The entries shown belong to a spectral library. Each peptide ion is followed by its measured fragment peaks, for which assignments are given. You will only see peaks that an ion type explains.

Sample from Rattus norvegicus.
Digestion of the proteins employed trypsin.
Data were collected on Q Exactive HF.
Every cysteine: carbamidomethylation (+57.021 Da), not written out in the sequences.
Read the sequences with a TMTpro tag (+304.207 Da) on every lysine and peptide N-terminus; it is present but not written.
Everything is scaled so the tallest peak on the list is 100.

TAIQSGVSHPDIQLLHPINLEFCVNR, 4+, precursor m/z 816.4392
peak_mz=110.071, int=77, ion=immonium H
peak_mz=120.081, int=12, ion=immonium F
peak_mz=175.119, int=7, ion=y1
peak_mz=183.149, int=11, ion=internal PI-CO
peak_mz=197.103, int=4, ion=internal SH-CO
peak_mz=211.144, int=4, ion=internal PI
peak_mz=213.087, int=4, ion=internal PD
peak_mz=225.098, int=4, ion=internal SH
peak_mz=235.119, int=4, ion=internal HP
peak_mz=305.215, int=3, ion=cleaved tag
peak_mz=325.187, int=6, ion=internal PIN
peak_mz=326.171, int=3, ion=internal PDI
peak_mz=406.262, int=2, ion=b1
peak_mz=454.230, int=7, ion=internal PDIQ
peak_mz=477.299, int=11, ion=b2
peak_mz=548.261, int=3, ion=y4
peak_mz=567.314, int=9, ion=internal PDIQL
peak_mz=590.384, int=19, ion=b3
peak_mz=680.399, int=6, ion=internal PDIQLL
peak_mz=695.330, int=13, ion=y5
peak_mz=718.443, int=12, ion=b4
peak_mz=787.464, int=3, ion=b5-H2O
peak_mz=805.477, int=4, ion=b5
peak_mz=810.939, int=3, ion=b13-H2O^2
peak_mz=824.372, int=13, ion=y6
peak_mz=844.486, int=7, ion=b6-H2O
peak_mz=862.494, int=20, ion=b6
peak_mz=937.455, int=12, ion=y7
peak_mz=961.565, int=13, ion=b7
peak_mz=1030.590, int=7, ion=b8-H2O
peak_mz=1034.466, int=3, ion=y8-NH3
peak_mz=1048.595, int=19, ion=b8
peak_mz=1051.499, int=39, ion=y8
peak_mz=1157.659, int=8, ion=a9
peak_mz=1164.584, int=12, ion=y9
peak_mz=1167.645, int=9, ion=b9-H2O
peak_mz=1185.656, int=13, ion=b9
peak_mz=1244.612, int=7, ion=y10-NH3
peak_mz=1261.637, int=100, ion=y10
peak_mz=1398.696, int=19, ion=y11
peak_mz=1482.826, int=6, ion=a12
peak_mz=1510.820, int=18, ion=b12
peak_mz=1511.777, int=7, ion=y12
peak_mz=1610.885, int=6, ion=a13
peak_mz=1624.864, int=3, ion=y13
peak_mz=1638.878, int=58, ion=b13
peak_mz=1733.946, int=5, ion=b14-H2O
peak_mz=1751.962, int=62, ion=b14
peak_mz=1837.053, int=6, ion=a15
peak_mz=1848.024, int=2, ion=b15-NH3
peak_mz=1865.042, int=43, ion=b15
peak_mz=1974.110, int=8, ion=a16
peak_mz=1981.037, int=3, ion=y16
peak_mz=2002.106, int=11, ion=b16
peak_mz=2061.055, int=3, ion=y17-NH3
peak_mz=2078.087, int=39, ion=y17
peak_mz=2184.249, int=3, ion=a18
peak_mz=2197.138, int=5, ion=y18-H2O
peak_mz=2212.247, int=2, ion=b18
peak_mz=2215.151, int=7, ion=y18
peak_mz=2302.181, int=8, ion=y19
peak_mz=2326.283, int=4, ion=b19
peak_mz=2458.267, int=3, ion=y21
peak_mz=2545.302, int=7, ion=y22
peak_mz=2568.413, int=3, ion=b21
peak_mz=2656.339, int=3, ion=y23-NH3
Conf.: secure